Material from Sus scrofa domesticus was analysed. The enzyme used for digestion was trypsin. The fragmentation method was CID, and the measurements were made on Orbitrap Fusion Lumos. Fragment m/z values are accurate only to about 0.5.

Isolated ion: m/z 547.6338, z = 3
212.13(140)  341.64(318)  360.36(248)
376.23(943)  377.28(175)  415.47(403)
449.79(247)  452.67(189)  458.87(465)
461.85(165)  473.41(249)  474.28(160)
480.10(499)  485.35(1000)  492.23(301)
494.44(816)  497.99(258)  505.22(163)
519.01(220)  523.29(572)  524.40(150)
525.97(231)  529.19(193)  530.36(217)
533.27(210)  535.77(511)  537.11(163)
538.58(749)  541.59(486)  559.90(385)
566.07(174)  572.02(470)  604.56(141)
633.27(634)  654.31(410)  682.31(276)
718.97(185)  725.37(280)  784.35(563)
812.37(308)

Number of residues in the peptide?
Peptide length = 10 residues.

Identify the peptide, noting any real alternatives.
[+229.1629]-VSEHFSAMFK[+229.1629]
P(correct): 99%

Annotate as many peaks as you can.
ion	m/z
b7-H2O(2+)	485.35
y1	376.23
b7(2+)	494.44
b9(2+)	633.27
y2	523.29
y6(2+)	480.10
precursor-H2O(3+)	541.59
b6(2+)	458.87
y3	654.31
b5(2+)	415.47
b8(2+)	559.90
b4(2+)	341.64
y5	812.37
y4	725.37
b4	682.31
b6-H2O(2+)	449.79
y1 M+1	377.28
y2-H2O	505.22
y2 M+1	524.40

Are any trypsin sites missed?
Missed cleavages: none.